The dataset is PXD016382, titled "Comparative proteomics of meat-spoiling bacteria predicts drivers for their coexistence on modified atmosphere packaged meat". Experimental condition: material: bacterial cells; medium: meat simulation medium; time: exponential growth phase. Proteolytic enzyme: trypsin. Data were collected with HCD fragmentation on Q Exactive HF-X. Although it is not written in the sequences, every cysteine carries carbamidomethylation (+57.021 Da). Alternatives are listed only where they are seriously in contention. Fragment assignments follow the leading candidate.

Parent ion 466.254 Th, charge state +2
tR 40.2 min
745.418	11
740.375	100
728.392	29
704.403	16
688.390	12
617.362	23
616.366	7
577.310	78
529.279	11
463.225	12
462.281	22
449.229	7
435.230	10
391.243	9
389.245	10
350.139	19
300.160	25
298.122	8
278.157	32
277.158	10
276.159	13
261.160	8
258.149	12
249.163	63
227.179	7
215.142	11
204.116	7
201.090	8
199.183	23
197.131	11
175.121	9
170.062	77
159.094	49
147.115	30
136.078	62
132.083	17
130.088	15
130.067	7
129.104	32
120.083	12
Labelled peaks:
y1: 147.12
y2: 276.16
y3: 389.25
y5: 617.36
y6: 745.42
y1-H2O: 129.10
y1-NH3: 130.09
y2-H2O: 258.15
y6-NH3: 728.39
b2-NH3: 298.12
imm W: 159.09
What it could be:
  WQDIIEK: 99%
PTMs: none
Molecular formula: C43H66N10O13
Cleavages seen: 5 of 6
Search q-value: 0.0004
Source protein: Family 65 glycosyl hydrolase (CKN69_04745, A0A7Z8D0G3)
Neutral mass: 930.493 Da